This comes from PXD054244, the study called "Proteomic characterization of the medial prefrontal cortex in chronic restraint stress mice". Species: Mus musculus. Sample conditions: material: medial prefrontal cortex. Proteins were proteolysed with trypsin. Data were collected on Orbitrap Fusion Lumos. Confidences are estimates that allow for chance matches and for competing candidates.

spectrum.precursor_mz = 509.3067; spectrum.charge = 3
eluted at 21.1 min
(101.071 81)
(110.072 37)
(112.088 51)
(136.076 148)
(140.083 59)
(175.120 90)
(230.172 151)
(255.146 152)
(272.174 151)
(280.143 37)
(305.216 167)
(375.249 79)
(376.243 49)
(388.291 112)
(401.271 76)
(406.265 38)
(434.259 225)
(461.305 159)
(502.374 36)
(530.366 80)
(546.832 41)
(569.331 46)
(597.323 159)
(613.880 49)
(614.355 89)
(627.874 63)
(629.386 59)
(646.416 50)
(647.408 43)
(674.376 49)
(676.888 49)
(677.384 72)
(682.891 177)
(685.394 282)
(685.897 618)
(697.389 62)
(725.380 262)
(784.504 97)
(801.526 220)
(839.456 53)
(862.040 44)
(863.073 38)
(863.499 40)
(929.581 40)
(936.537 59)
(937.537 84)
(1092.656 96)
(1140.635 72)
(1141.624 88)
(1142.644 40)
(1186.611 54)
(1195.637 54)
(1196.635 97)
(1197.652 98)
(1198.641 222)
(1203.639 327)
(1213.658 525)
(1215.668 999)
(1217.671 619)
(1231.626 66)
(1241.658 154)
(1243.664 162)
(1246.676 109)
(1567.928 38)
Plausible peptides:
- [+304.2071]-EYQPK[+304.2071]PR (99%)
Theoretical neutral mass: 1524.8910 Da; Source protein: Endophilin-A1 (Sh3gl2, Q62420); Location: 254-260; Species: Mus musculus; Measured neutral mass: 1524.898 Da
Peak annotations: 175.120 y1, 272.174 y2, 801.526 y4, 401.271 y4 2+, 1092.656 y6, 546.832 y6 2+, 434.259 b1, 597.323 b2, 725.380 b3, 627.874 b5 2+, 255.146 y2-NH3, 784.504 y4-NH3, 406.265 a1, 569.331 a2, 697.389 a3, 101.071 imm. Q, 112.088 imm. R-NH3, 136.076 imm. Y, 305.216 intact tag